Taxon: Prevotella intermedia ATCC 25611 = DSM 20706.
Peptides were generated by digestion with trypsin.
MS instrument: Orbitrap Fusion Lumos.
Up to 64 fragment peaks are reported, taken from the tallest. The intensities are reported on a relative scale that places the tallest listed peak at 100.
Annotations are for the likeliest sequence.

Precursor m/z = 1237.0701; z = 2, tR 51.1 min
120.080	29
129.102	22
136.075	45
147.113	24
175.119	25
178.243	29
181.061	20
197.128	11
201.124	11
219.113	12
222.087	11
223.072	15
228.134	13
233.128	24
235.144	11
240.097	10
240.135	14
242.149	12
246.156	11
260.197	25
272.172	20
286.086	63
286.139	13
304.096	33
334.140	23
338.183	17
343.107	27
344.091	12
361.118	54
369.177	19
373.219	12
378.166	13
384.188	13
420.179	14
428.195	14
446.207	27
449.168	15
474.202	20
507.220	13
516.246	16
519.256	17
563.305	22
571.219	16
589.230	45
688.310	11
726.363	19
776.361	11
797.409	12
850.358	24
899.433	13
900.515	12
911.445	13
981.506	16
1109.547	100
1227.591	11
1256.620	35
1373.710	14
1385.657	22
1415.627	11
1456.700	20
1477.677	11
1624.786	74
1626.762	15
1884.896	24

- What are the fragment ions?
  147.113,y1 +K
260.197,y2 +I
563.305,y5 +STD
726.363,y6 +Y
797.409,y7 +A
911.445,y8 +N
1109.547,y10 +PT
1256.620,y11 +F
1385.657,y12 +E
1456.700,y13 +A
1624.786,y15 +PA
1884.896,y17 +PY
304.096,b2 +(+42.01)-NM(+15.99)
361.118,b3 +G
474.202,b4 +I
589.230,b5 +D
129.102,y1-H2O
240.097,b2-CH4SO
286.086,b2-H2O
343.107,b3-H2O
344.091,b3-NH3
571.219,b5-H2O
446.207,a4
240.135,internal PAA
286.139,internal GID
369.177,internal PAAE
384.188,internal PTNA
516.246,internal PAAEF
120.080,imm. F
136.075,imm. Y

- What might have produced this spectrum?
  (+42.01)-NM(+15.99)GIDPYPAAEFPTNAYSTDIK (90%)

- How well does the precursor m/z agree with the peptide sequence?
  The deviation from the calculated m/z of 1237.0650 is +4.1 ppm.

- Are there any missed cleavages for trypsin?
  Zero missed sites.

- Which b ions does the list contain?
  b2, b3, b4 and b5.